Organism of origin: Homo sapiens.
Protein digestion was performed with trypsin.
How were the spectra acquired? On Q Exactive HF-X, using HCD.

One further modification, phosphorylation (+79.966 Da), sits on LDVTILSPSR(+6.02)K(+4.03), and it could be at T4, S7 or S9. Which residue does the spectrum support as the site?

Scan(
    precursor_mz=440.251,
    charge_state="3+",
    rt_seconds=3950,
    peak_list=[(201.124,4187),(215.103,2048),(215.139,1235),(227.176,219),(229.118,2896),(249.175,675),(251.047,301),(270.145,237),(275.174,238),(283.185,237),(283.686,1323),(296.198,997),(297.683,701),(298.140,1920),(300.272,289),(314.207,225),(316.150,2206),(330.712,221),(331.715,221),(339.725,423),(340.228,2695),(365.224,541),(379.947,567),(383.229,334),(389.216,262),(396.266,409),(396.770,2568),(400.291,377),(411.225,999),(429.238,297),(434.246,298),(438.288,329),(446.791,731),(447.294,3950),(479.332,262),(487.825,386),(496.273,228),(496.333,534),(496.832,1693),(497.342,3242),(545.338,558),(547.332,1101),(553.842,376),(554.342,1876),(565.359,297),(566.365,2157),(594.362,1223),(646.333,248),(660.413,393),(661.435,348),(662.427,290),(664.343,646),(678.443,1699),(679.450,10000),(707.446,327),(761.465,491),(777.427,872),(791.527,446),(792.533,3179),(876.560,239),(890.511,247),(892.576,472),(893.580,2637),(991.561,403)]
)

Result: site S7, LDVTILS(+79.97)PSR(+6.02)K(+4.03). Compatible with y4++ at 249.175, y3+ at 400.291 and y4+ at 497.342: S7. Not compatible: S9. For b4+ at 429.238, y5+ at 664.343 and y6+ at 777.427, S7 gives a match and placement on T4 gives none.

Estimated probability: 99%
Labelled peaks:
679.450	y6-H3PO4+
201.124	a2+
447.294	y8-H3PO4++
497.342	y4+
792.533	y7-H3PO4+
229.118	b2+
340.228	y6-H3PO4++
893.580	y8-H3PO4+
396.770	y7-H3PO4++
316.150	internal DVT
566.365	y5-H3PO4+
215.103	internal DV
298.140	internal DVT-H2O
554.342	y10-H3PO4++
496.832	y9-H3PO4++
283.686	y5-H3PO4++
215.139	internal TI
411.225	b4-H2O+
296.198	internal VTI-H2O
777.427	y6+
249.175	y4++
664.343	y5+
991.561	y8+
400.291	y3+
434.246	p-H2O+++
429.238	b4+
389.216	y6++
479.332	y4-H2O+
646.333	y5-H2O+
890.511	y7+
314.207	internal VTI
227.176	internal IL